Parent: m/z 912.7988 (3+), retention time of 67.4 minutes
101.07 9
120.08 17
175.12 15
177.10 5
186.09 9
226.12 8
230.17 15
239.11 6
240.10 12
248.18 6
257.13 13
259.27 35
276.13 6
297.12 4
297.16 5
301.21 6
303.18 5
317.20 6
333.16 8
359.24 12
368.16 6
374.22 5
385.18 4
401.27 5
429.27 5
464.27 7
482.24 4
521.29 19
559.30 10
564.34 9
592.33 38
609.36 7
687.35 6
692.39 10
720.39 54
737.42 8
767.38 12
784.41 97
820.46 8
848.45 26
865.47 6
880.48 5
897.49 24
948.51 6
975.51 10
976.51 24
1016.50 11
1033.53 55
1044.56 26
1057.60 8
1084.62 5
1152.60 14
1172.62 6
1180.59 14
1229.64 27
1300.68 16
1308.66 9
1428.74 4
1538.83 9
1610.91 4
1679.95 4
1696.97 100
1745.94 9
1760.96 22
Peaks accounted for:
101.07 Imm-Q
120.08 Imm-F
175.12 y1
186.09 internal-QG
226.12 internal-PQ
230.17 cleaved tag
257.13 internal-QQ
276.13 internal-FQ
297.16 internal-PQA
303.18 y3
317.20 b1
333.16 internal-QGF
374.22 y4
385.18 internal-QQQ
464.27 b2
482.24 internal-PQANA
521.29 b3
559.30 y6
564.34 a4
592.33 b4
687.35 y7
692.39 a5
720.39 b5
767.38 y8-NH3
784.41 y8
820.46 a6
848.45 b6
897.49 y9
948.51 a7
976.51 b7
1016.50 b8-NH3
1033.53 b8
1044.56 y10
1152.60 a9
1172.62 y11
1180.59 b9
1229.64 y12
1300.68 y13
1308.66 b10
1428.74 y14
Best match: (+229.16)-SFGAQQQGFQQAGQFLPQANAGAR
Certainty: high
Molecular formula: C117[13C]4H183N36[15N]O36
Calculated mass: 2735.3731 Da
Precursor error: +0.5 ppm
Share of listed intensity explained: 69%
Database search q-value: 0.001
From protein: Uncharacterized protein YqfQ (yqfQ, P54474)
Position in protein: 37-60
Measured neutral mass: 2735.375 Da
Cleavage: one end was not made by the enzyme

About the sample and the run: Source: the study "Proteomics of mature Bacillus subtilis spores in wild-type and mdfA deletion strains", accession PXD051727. Species: Bacillus subtilis PY79. The sample was digested using trypsin. Spectra were acquired on Orbitrap Fusion.